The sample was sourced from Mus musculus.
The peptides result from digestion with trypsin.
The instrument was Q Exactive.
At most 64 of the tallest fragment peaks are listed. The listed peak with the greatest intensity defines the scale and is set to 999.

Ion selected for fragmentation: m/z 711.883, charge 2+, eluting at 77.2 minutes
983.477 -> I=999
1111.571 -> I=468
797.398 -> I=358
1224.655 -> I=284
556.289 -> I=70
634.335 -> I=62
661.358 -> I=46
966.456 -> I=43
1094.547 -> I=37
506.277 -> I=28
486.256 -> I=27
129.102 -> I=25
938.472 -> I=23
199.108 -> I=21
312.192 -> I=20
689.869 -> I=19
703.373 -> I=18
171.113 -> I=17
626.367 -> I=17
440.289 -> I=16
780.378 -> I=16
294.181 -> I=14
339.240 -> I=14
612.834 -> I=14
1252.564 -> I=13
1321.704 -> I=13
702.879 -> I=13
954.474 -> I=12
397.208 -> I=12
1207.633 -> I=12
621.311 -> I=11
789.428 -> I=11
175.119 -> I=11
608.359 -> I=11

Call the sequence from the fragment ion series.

Converting the precursor at m/z 711.883 (2+) to neutral mass gives 1421.751 Da.

Stepping through the y ions from the C-terminus, beginning from water plus a proton (19.018):
y1 175.119: +156.101 = R
y? 506.277: +331.158 = an unread stretch
y? 634.335: +128.058 = Q
y? 797.398: +163.063 = Y
y? 983.477: +186.079 = W
y? 1111.571: +128.094 = K
y? 1224.655: +113.084 = L/I
y? 1321.704: +97.049 = P
Final y -> MH+: 101.05 = T

With a proton (1.007) as the starting point, the b ladder from the N-terminus reads:
b2 199.108: +198.101 = a gap, perhaps P + T
b3 312.192: +113.084 = L/I
b4 440.289: +128.097 = K
b5 626.367: +186.078 = W
b6 789.428: +163.061 = Y

From these steps alone: TPLKWYQ[gap 331.158]R. L = Leu or Ile.

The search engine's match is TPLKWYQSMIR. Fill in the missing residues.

331.158 = SMI (calculated 331.157)
Total: 1421.749 Da calculated, 1421.751 Da from the precursor.

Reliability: 99%
Peak annotations: [(175.119, "y1 +R"), (506.277, "y4 +SMI"), (634.335, "y5 +Q"), (797.398, "y6 +Y"), (983.477, "y7 +W"), (1111.571, "y8 +K"), (556.289, "y8(2+)"), (1224.655, "y9 +L"), (612.834, "y9(2+)"), (1321.704, "y10 +P"), (661.358, "y10(2+)"), (199.108, "b2 +TP"), (312.192, "b3 +L"), (440.289, "b4 +K"), (626.367, "b5 +W"), (789.428, "b6 +Y"), (780.378, "y6-NH3"), (966.456, "y7-NH3"), (1094.547, "y8-NH3"), (1207.633, "y9-NH3"), (294.181, "b3-H2O"), (608.359, "b5-H2O"), (171.113, "a2"), (702.879, "precursor-H2O(2+)"), (703.373, "precursor-NH3(2+)"), (339.240, "int. PLK")]